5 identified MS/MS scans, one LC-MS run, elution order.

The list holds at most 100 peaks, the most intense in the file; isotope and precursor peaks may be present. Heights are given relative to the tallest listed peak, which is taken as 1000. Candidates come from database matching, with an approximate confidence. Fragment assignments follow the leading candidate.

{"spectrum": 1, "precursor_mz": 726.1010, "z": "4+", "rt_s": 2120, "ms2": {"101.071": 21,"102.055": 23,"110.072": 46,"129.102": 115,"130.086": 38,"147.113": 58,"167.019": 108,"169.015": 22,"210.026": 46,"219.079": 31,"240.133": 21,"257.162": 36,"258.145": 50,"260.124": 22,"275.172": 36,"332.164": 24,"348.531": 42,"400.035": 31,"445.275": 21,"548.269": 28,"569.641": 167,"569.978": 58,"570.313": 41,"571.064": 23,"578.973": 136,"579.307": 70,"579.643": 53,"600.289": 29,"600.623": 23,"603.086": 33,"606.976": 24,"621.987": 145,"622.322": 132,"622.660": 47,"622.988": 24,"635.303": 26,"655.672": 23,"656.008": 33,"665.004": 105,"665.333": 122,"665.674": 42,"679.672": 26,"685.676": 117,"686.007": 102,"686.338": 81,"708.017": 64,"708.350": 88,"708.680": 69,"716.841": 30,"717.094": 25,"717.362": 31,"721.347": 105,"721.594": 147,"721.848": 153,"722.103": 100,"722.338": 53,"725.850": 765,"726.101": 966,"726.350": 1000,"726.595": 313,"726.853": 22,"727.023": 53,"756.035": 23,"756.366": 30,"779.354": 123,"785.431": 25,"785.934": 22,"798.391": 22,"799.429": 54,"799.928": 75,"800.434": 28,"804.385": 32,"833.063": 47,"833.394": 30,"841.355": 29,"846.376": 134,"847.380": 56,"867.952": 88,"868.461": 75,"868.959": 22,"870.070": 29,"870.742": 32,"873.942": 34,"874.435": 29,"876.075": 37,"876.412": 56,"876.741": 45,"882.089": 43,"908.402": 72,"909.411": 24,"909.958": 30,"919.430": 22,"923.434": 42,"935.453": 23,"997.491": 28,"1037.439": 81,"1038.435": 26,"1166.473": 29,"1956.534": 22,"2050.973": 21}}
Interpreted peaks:
147.11 → y(1) +K
275.17 → y(2) +Q
548.27 → y(5) +GSE
635.30 → y(6) +S
722.34 → y(7) +S
779.35 → y(8) +G
908.40 → y(9) +E
1037.44 → y(10) +E
1166.47 → y(11) +E
935.45 → y(17)(2+)
685.68 → y(19)(3+) +GK
219.08 → b(2) +MS
846.38 → b(8)
799.43 → b(15)(2+)
867.95 → b(16)(2+) +H
578.97 → b(16)(3+)
621.99 → b(17)(3+) +E
665.00 → b(18)(3+) +E
708.02 → b(19)(3+) +E
756.04 → b(21)(3+) +GS
833.06 → b(24)(3+) +SGS
876.08 → b(25)(3+) +E
129.10 → y(1)-H2O
130.09 → y(1)-NH3
257.16 → y(2)-H2O
258.15 → y(2)-NH3
721.35 → p-H2O(4+)
721.59 → p-NH3(4+)
725.85 → p(4+)
101.07 → imm. Q
102.06 → imm. E
110.07 → imm. H
579.31 → b(16)(3+) M+1
579.64 → b(16)(3+) M+2
622.32 → b(17)(3+) M+1
622.66 → b(17)(3+) M+2
665.33 → b(18)(3+) M+1
686.01 → y(19)(3+) M+1
686.34 → y(19)(3+) M+2
708.35 → b(19)(3+) M+1
708.68 → b(19)(3+) M+2
721.85 → p-NH3(4+) M+1
722.10 → p-NH3(4+) M+2
726.10 → p(4+) M+1
726.35 → p(4+) M+2
726.60 → p(4+) M+3
756.37 → b(21)(3+) M+1
799.93 → b(15)(2+) M+1
800.43 → b(15)(2+) M+2
833.39 → b(24)(3+) M+1
847.38 → b(8) M+1
868.46 → b(16)(2+) M+1
868.96 → b(16)(2+) M+2
876.41 → b(25)(3+) M+1
876.74 → b(25)(3+) M+2
909.41 → y(9) M+1
1038.44 → y(10) M+1
Assignment: MSRTSPADGKPRLSLHEEEGSSGSEQK via the M+1 peak
Estimated confidence: 0.99
Elemental formula: C117H194N38O46S
Protein match: Ankyrin-3 (ANK3, Q12955)
Taxon: Homo sapiens

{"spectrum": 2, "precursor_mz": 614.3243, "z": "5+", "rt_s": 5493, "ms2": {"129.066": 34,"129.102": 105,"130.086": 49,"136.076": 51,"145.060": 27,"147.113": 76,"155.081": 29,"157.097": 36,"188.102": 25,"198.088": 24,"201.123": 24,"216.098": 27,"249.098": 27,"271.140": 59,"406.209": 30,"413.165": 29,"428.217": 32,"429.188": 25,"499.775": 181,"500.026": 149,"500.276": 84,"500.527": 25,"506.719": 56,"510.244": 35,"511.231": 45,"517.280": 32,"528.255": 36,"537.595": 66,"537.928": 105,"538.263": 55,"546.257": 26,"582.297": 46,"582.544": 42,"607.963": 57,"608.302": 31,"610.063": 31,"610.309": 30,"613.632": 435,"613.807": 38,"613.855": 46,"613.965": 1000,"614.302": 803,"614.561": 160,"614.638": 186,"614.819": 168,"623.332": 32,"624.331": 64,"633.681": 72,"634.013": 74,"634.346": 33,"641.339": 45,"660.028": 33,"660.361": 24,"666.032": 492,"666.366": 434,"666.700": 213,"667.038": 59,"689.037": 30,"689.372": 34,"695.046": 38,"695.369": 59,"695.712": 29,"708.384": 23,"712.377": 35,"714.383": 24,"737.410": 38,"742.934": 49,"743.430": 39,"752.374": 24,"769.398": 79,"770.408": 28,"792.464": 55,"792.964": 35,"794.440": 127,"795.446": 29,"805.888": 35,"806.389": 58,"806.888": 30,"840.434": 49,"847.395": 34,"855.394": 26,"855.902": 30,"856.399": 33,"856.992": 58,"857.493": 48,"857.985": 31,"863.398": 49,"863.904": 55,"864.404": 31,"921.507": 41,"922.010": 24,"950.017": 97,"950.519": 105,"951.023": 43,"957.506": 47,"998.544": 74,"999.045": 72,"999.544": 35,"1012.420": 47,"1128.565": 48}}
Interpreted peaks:
147.11 → y(1) +K
742.93 → y(14)(2+)
792.46 → y(15)(2+) +V
856.99 → y(16)(2+) +E
921.51 → y(17)(2+) +E
950.02 → y(18)(2+) +G
633.68 → y(18)(3+)
998.54 → y(19)(2+) +P
666.03 → y(19)(3+)
695.05 → y(20)(3+) +S
429.19 → b(3) +QHY
528.26 → b(4) +V
641.34 → b(5) +L
712.38 → b(6) +A
769.40 → b(7) +G
840.43 → b(8) +A
129.10 → y(1)-H2O
130.09 → y(1)-NH3
249.10 → b(2)-NH3
510.24 → b(4)-H2O
511.23 → b(4)-NH3
623.33 → b(5)-H2O
752.37 → b(7)-NH3
198.09 → int. GAS-H2O
216.10 → int. GAS
413.17 → int. PGEE
136.08 → imm. Y
624.33 → b(5)-H2O M+1
634.01 → y(18)(3+) M+1
634.35 → y(18)(3+) M+2
666.37 → y(19)(3+) M+1
666.70 → y(19)(3+) M+2
667.04 → y(19)(3+) M+3
743.43 → y(14)(2+) M+1
770.41 → b(7) M+1
792.96 → y(15)(2+) M+1
857.49 → y(16)(2+) M+1
922.01 → y(17)(2+) M+1
950.52 → y(18)(2+) M+1
951.02 → y(18)(2+) M+2
999.05 → y(19)(2+) M+1
999.54 → y(19)(2+) M+2
Assignment: QHYVLAGASGSPGEEVAIRPSTAPRSVTTK via the M+1 peak
Estimated confidence: 0.90
Elemental formula: C132H216N40O44
Protein match: Huntingtin-interacting protein 1-related protein (HIP1R, O75146)
Taxon: Homo sapiens

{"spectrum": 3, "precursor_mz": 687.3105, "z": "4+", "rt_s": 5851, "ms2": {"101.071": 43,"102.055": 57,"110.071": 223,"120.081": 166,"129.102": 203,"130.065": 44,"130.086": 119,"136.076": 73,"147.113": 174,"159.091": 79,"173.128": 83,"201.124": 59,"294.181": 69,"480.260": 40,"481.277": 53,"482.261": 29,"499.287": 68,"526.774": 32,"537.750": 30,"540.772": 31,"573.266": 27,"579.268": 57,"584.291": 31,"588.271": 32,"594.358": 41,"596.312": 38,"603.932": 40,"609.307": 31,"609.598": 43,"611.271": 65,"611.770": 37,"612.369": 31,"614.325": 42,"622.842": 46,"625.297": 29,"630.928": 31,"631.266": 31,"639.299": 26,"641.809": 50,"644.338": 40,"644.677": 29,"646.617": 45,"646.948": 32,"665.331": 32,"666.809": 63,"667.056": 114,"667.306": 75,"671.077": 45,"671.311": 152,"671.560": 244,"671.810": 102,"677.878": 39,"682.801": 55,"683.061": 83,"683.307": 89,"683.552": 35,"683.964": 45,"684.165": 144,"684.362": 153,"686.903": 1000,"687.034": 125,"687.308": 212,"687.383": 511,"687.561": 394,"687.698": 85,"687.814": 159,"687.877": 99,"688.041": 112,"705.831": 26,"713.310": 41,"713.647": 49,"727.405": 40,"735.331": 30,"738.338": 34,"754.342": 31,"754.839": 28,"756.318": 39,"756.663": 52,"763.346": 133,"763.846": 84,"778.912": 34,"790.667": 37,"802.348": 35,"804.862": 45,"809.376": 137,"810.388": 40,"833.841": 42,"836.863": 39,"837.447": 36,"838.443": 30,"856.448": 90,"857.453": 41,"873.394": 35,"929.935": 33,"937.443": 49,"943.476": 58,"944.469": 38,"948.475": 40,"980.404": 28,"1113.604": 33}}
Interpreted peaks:
147.11 → y(1) +K
294.18 → y(2) +F
480.26 → y(3) +W
609.31 → y(4) +E
738.34 → y(5) +E
809.38 → y(6) +A
937.44 → y(7) +Q
537.75 → y(8)(2+) +H
611.27 → y(9)(2+) +M[Oxidation]
833.84 → y(13)(2+)
630.93 → y(15)(3+) +SH
614.33 → b(5)
727.41 → b(6) +L
856.45 → b(7) +E
943.48 → b(8) +S
540.77 → b(9)(2+) +H
584.29 → b(10)(2+) +S
641.81 → b(11)(2+) +D
705.83 → b(12)(2+) +Q
763.35 → b(13)(2+) +N[Deamidated]
836.86 → b(14)(2+) +M[Oxidation]
603.93 → b(15)(3+) +H
646.62 → b(16)(3+) +Q
713.31 → b(18)(3+) +AE
756.32 → b(19)(3+) +E
129.10 → y(1)-H2O
130.09 → y(1)-NH3
579.27 → y(9)-CH4SO(2+)
596.31 → b(5)-H2O
754.34 → b(13)-H2O(2+)
102.06 → a(1)
671.31 → p-CH4SO(4+)
682.80 → p-H2O(4+)
683.06 → p-NH3(4+)
687.31 → p(4+)
101.07 → imm. Q
110.07 → imm. H
120.08 → imm. F
159.09 → imm. W
611.77 → y(9)(2+) M+1
631.27 → y(15)(3+) M+1
646.95 → b(16)(3+) M+1
671.56 → p-CH4SO(4+) M+1
671.81 → p-CH4SO(4+) M+2
683.31 → p-NH3(4+) M+1
683.55 → p-NH3(4+) M+2
687.56 → p(4+) M+1
687.81 → p(4+) M+2
713.65 → b(18)(3+) M+1
754.84 → b(13)-H2O(2+) M+1
763.85 → b(13)(2+) M+1
857.45 → b(7) M+1
Assignment: EIRSQLESHSDQN[Deamidated]M[Oxidation]HQAEEWFK
Estimated confidence: 0.98
Elemental formula: C116H172N34O42S
Protein match: Neurofilament medium polypeptide (NEFM, P07197)
Taxon: Homo sapiens

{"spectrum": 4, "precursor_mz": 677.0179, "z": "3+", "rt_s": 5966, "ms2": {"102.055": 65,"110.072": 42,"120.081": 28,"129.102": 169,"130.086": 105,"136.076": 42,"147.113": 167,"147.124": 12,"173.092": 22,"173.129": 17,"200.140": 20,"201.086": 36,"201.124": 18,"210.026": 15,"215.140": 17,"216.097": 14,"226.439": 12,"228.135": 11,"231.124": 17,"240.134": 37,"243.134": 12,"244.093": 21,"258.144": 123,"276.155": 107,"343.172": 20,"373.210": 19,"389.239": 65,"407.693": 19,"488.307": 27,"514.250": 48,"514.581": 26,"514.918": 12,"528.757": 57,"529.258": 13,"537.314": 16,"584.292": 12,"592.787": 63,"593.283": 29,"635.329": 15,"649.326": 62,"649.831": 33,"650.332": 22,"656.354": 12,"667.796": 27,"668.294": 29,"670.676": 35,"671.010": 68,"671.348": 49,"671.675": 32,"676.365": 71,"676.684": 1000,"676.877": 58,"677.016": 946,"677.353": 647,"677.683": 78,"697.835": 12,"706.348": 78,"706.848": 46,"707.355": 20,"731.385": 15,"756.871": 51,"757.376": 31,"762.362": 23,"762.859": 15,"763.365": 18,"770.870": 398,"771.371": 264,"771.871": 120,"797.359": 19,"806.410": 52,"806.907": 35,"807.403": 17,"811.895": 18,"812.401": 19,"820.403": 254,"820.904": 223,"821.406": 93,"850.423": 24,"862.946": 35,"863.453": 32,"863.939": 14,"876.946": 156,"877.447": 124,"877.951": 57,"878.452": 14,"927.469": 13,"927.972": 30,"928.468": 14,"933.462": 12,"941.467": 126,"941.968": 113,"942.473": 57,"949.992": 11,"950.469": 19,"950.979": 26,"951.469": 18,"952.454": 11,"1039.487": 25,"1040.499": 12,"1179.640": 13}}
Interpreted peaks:
147.11 → y(1) +K
276.16 → y(2) +E
389.24 → y(3) +I
488.31 → y(4) +V
731.39 → y(6) +NE
343.17 → b(5)(2+)
407.69 → b(6)(2+) +E
927.47 → b(7) +I
528.76 → b(8)(2+) +E
592.79 → b(9)(2+) +Q
649.33 → b(10)(2+) +L
706.35 → b(11)(2+) +N
770.87 → b(12)(2+) +E
820.40 → b(13)(2+) +V
876.95 → b(14)(2+) +I
941.47 → b(15)(2+) +E
129.10 → y(1)-H2O
130.09 → y(1)-NH3
258.14 → y(2)-H2O
797.36 → b(6)-NH3
1039.49 → b(8)-NH3
697.84 → b(11)-NH3(2+)
762.36 → b(12)-NH3(2+)
811.90 → b(13)-NH3(2+)
670.68 → p-H2O(3+)
671.01 → p-NH3(3+)
676.68 → p(3+)
200.14 → int. LN-CO
215.14 → int. EI-CO
216.10 → int. NE-CO
228.14 → int. LN
243.13 → int. EI
244.09 → int. NE
102.06 → imm. E
529.26 → b(8)(2+) M+1
649.83 → b(10)(2+) M+1
650.33 → b(10)(2+) M+2
671.35 → p-NH3(3+) M+1
677.02 → p(3+) M+1
677.35 → p(3+) M+2
677.68 → p(3+) M+3
706.85 → b(11)(2+) M+1
707.36 → b(11)(2+) M+2
762.86 → b(12)-NH3(2+) M+1
763.37 → b(12)-NH3(2+) M+2
771.37 → b(12)(2+) M+1
771.87 → b(12)(2+) M+2
812.40 → b(13)-NH3(2+) M+1
820.90 → b(13)(2+) M+1
821.41 → b(13)(2+) M+2
877.45 → b(14)(2+) M+1
877.95 → b(14)(2+) M+2
878.45 → b(14)(2+) M+3
928.47 → b(7) M+1
941.97 → b(15)(2+) M+1
942.47 → b(15)(2+) M+2
1040.50 → b(8)-NH3 M+1
Assignment: RNREEEIEQLNEVIEK via the M+1 peak
Estimated confidence: 0.99
Elemental formula: C84H142N26O32
Protein match: A-kinase anchor protein 9 (AKAP9, Q99996)
Taxon: Homo sapiens

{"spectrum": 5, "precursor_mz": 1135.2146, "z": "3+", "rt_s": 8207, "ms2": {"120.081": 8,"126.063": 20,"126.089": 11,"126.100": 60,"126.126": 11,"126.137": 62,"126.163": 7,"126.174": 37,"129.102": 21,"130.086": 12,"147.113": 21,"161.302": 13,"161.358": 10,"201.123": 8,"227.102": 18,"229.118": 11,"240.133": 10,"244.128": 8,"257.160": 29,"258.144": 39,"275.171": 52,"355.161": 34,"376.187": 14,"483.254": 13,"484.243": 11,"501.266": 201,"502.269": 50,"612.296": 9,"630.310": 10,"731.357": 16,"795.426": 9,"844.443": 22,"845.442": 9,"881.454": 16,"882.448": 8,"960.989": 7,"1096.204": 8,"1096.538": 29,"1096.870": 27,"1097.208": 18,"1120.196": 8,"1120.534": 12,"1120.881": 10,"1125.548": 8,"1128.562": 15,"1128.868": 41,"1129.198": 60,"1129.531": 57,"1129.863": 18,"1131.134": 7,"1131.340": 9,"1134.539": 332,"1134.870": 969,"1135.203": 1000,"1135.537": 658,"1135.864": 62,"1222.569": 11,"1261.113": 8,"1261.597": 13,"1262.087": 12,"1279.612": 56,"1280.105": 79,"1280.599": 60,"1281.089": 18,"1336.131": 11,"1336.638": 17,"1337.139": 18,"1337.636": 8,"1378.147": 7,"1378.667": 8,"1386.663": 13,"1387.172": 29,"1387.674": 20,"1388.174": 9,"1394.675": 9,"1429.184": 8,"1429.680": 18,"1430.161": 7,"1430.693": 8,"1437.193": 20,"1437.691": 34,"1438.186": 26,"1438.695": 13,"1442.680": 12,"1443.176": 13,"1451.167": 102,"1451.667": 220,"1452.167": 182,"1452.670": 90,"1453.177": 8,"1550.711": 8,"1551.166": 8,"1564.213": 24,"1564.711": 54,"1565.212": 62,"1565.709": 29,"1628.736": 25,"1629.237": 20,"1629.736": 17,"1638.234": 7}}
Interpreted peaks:
147.11 → y(1) +K
275.17 → y(2) +Q
501.27 → y(4) +PE
630.31 → y(5) +E
731.36 → y(6) +T
844.44 → y(7) +I
1261.11 → y(23)(2+)
1096.20 → y(29)(3+)
229.12 → b(2) +DL
376.19 → b(3) +F
881.45 → b(7)
795.43 → b(14)(2+)
960.99 → b(17)(2+) +PAY
1279.61 → b(23)(2+)
1336.13 → b(24)(2+) +I
1386.66 → b(25)(2+) +T
1451.17 → b(26)(2+) +E
1564.21 → b(28)(2+) +PE
129.10 → y(1)-H2O
130.09 → y(1)-NH3
257.16 → y(2)-H2O
258.14 → y(2)-NH3
483.25 → y(4)-H2O
484.24 → y(4)-NH3
612.30 → y(5)-H2O
1378.15 → b(25)-NH3(2+)
1442.68 → b(26)-NH3(2+)
201.12 → a(2)
1128.56 → p-H2O(3+)
1128.87 → p-NH3(3+)
1134.54 → p(3+)
227.10 → int. EP
355.16 → int. PEQ
120.08 → imm. F
502.27 → y(4) M+1
845.44 → y(7) M+1
1096.54 → y(29)(3+) M+1
1096.87 → y(29)(3+) M+2
1097.21 → y(29)(3+) M+3
1129.20 → p-NH3(3+) M+1
1129.53 → p-NH3(3+) M+2
1129.86 → p-NH3(3+) M+3
1134.87 → p(3+) M+1
1135.20 → p(3+) M+2
1135.54 → p(3+) M+3
1280.11 → b(23)(2+) M+1
1280.60 → b(23)(2+) M+2
1336.64 → b(24)(2+) M+1
1337.14 → b(24)(2+) M+2
1337.64 → b(24)(2+) M+3
1387.17 → b(25)(2+) M+1
1387.67 → b(25)(2+) M+2
1388.17 → b(25)(2+) M+3
1443.18 → b(26)-NH3(2+) M+1
1451.67 → b(26)(2+) M+1
1452.17 → b(26)(2+) M+2
1452.67 → b(26)(2+) M+3
1564.71 → b(28)(2+) M+1
1565.21 → b(28)(2+) M+2
1565.71 → b(28)(2+) M+3
Assignment: DLFYVSRPPLARSSPAYC[Carbamidomethyl]TSSSDITEPEQK via the M+2 peak
Estimated confidence: 0.99
Elemental formula: C148H229N39O51S
Protein match: Ras/Rap GTPase-activating protein SynGAP (SYNGAP1, Q96PV0)
Taxon: Homo sapiens

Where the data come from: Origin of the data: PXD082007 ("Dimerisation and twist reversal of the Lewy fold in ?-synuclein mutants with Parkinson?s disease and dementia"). The biological source of the sample is Homo sapiens. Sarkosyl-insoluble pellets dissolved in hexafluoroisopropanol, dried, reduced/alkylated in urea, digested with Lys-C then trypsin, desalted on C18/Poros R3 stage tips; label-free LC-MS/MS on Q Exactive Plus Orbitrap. The sample: material: brain; extract: sarkosyl-insoluble fraction; clinical group: Parkinson's disease; method: label-free LC-MS/MS, Q Exactive Plus. Proteins were proteolysed with trypsin. Ion dissociation was performed by HCD.